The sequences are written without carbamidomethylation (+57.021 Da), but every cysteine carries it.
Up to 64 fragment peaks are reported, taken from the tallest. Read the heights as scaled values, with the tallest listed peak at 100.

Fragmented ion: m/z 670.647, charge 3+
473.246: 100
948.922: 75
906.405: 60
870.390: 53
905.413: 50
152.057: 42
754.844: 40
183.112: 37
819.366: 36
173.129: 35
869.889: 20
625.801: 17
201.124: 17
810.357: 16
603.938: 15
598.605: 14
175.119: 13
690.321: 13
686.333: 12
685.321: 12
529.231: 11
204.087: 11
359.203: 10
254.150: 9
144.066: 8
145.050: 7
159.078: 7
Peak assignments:
y1	175.119
y3	359.203
y4	473.246
y6	685.321
y11^2	625.801
y12^2	690.321
y13^2	754.844
y14^2	819.366
y15^2	869.889
y16^2	905.413
y16^3	603.938
y17^2	948.922
b2	201.124
y14-H2O^2	810.357
b2-H2O	183.112
b3-H2O	254.150
a2	173.129
SA internal	159.078
Ranked matches:
1. LSATEEETGNRHPDNPSR (99%)
Modifications: none; Molecular formula: C80H128N28O33; Bond coverage: 11 of 17; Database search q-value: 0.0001; Protein's organism: Phaeocystis antarctica

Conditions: The sample analysed here came from Phaeocystis antarctica. Tryptic digests of culture proteins; trap and C18 reverse-phase nano-LC (140 min gradient) on a Q Exactive Orbitrap, data-dependent top-10 MS2, label-free. enzyme=trypsin. Instrument | Q Exactive.